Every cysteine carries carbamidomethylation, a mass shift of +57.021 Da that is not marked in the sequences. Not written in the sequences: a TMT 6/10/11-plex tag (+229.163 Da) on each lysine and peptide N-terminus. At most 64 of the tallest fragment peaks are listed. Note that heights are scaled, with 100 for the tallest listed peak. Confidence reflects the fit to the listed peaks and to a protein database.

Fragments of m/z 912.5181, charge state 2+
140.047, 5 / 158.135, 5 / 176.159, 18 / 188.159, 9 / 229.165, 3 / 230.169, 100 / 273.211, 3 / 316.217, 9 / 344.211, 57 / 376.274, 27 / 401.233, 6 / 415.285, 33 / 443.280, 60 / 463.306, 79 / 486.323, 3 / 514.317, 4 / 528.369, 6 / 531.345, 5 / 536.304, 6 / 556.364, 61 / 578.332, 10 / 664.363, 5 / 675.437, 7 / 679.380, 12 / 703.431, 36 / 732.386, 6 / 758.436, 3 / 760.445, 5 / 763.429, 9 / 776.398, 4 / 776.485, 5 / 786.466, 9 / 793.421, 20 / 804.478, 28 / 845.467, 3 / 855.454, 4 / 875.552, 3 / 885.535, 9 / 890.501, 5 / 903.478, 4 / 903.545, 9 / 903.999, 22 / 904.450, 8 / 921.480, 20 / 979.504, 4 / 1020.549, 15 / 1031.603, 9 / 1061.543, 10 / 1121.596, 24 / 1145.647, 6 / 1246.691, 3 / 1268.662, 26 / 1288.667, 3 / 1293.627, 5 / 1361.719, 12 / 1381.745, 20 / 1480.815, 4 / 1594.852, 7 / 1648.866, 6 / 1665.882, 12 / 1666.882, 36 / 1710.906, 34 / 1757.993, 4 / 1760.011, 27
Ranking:
* NVLFTVQNTDSK, 99%
Modifications: only the fixed ones
Elemental formula: C75[13C]8H136N18[15N]2O25
Calculated mass: 1823.0195 Da
Matched intensity: 75%
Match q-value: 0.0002
Protein match: Nicotinamide phosphoribosyltransferase (NEMVEDRAFT_v1g135670, A7SWS1)
Location: 118-129
Protein's organism: Nematostella vectensis
Annotated peaks:
140.047, 5 <?> / 158.135, 5 <?> / 176.159, 18 <?> / 188.159, 9 <?> / 229.165, 3 <?> / 230.169, 100 <tag ion> / 273.211, 3 <?> / 316.217, 9 <a1> / 344.211, 57 <b1> / 376.274, 27 <y1> / 401.233, 6 <?> / 415.285, 33 <a2> / 443.280, 60 <b2> / 463.306, 79 <y2> / 486.323, 3 <?> / 514.317, 4 <?> / 528.369, 6 <a3> / 531.345, 5 <?> / 536.304, 6 <?> / 556.364, 61 <b3> / 578.332, 10 <y3> / 664.363, 5 <?> / 675.437, 7 <a4> / 679.380, 12 <y4> / 703.431, 36 <b4> / 732.386, 6 <?> / 758.436, 3 <?> / 760.445, 5 <?> / 763.429, 9 <?> / 776.398, 4 <y5-NH3> / 776.485, 5 <a5> / 786.466, 9 <b5-H2O> / 793.421, 20 <y5> / 804.478, 28 <b5> / 845.467, 3 <?> / 855.454, 4 <?> / 875.552, 3 <a6> / 885.535, 9 <b6-H2O> / 890.501, 5 <?> / 903.478, 4 <y6-H2O> / 903.545, 9 <b6> / 903.999, 22 <parent-NH3²⁺> / 904.450, 8 <y6-NH3> / 921.480, 20 <y6> / 979.504, 4 <?> / 1020.549, 15 <y7> / 1031.603, 9 <b7> / 1061.543, 10 <?> / 1121.596, 24 <y8> / 1145.647, 6 <b8> / 1246.691, 3 <b9> / 1268.662, 26 <y9> / 1288.667, 3 <?> / 1293.627, 5 <?> / 1361.719, 12 <b10> / 1381.745, 20 <y10> / 1480.815, 4 <y11> / 1594.852, 7 <?> / 1648.866, 6 <?> / 1665.882, 12 <?> / 1666.882, 36 <?> / 1710.906, 34 <?> / 1757.993, 4 <?> / 1760.011, 27 <?>

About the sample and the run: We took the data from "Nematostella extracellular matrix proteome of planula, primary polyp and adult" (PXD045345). The sample material stems from Nematostella vectensis. The sample: material: decellularized mesoglea (extracellular matrix). Proteins were cut into peptides with trypsin. Instrument = Q Exactive.